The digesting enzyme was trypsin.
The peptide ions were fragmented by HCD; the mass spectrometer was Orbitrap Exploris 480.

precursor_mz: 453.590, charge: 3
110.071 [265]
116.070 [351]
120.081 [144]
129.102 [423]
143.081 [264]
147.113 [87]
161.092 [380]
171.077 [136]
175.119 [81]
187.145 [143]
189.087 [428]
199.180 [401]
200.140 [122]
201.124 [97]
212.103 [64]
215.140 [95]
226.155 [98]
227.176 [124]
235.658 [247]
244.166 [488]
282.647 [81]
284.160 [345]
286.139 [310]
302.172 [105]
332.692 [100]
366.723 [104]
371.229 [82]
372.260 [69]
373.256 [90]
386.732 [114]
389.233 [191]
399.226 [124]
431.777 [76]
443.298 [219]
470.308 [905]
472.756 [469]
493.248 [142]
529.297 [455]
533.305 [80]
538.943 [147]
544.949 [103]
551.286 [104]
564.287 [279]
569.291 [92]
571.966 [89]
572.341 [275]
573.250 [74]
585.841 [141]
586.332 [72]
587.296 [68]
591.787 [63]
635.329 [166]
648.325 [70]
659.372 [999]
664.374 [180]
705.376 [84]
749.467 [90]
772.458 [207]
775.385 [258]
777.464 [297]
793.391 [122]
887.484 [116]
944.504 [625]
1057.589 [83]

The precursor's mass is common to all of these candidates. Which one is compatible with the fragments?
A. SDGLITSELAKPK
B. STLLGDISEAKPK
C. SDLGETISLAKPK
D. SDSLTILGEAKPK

B. Looking at matched b and y ions, we get 7 for A, 16 for B, 4 for C and 5 for D.

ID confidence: high, 99%
What each peak is: y6 = 659.372; y9 = 944.504; y2 = 244.166; y9^2 = 472.756; y10^2 = 529.297; b2 = 189.087; y1-H2O = 129.102; LL-CO internal = 199.180; a2 = 161.092; b3-H2O = 284.160; LGD internal = 286.139; y5 = 572.341; y4 = 443.298; y7 = 772.458; TL-CO internal = 187.145; y11^2 = 585.841; b2-H2O = 171.077; LLGD internal = 399.226; LL internal = 227.176; AK internal = 200.140; y8 = 887.484; y7^2 = 386.732; b3 = 302.172; y2-H2O = 226.155; IS internal = 201.124; TL internal = 215.140; b6-H2O = 569.291; y1 = 147.113; y10 = 1057.589; y3 = 372.260
Probable co-eluting peptide: LKGHLDLIPVVR, charge 3, m/z 453.95; its peaks: y1 = 175.119; y3 = 373.256; y4 = 470.308; b6 = 664.374; b7 = 777.464